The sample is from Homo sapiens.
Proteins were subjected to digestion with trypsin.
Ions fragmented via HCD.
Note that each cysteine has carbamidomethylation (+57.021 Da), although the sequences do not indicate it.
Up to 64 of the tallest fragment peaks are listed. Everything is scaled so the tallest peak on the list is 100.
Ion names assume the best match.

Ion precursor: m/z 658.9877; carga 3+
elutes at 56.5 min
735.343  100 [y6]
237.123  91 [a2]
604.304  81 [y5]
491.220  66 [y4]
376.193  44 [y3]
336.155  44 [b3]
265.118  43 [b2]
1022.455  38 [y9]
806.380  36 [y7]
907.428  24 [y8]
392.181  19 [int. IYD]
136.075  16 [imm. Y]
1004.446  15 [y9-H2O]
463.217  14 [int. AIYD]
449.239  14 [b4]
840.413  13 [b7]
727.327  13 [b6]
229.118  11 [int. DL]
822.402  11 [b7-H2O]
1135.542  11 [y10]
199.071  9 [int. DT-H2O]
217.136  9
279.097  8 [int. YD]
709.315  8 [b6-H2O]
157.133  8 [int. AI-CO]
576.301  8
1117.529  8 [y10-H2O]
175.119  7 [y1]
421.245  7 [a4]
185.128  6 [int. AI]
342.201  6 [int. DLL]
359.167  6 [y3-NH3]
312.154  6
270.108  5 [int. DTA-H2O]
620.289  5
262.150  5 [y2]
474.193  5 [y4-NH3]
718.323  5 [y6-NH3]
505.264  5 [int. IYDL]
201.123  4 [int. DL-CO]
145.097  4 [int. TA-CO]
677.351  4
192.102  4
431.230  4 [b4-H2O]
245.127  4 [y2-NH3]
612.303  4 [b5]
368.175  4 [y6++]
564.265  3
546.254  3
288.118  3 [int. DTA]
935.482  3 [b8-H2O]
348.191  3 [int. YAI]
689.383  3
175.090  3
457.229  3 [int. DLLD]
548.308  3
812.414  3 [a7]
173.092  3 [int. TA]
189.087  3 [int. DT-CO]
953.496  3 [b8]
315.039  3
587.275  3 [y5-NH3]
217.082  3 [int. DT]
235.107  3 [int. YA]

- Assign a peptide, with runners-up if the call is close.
  #1 TYAIYDLLDTAMIN[Deamidated]NSR (0.98)

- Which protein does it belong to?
  GPI-anchor transamidase component PIGT (PIGT, Q969N2), residues 314 to 330.

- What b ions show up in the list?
  b2, b3, b4, b5, b6, b7 and b8.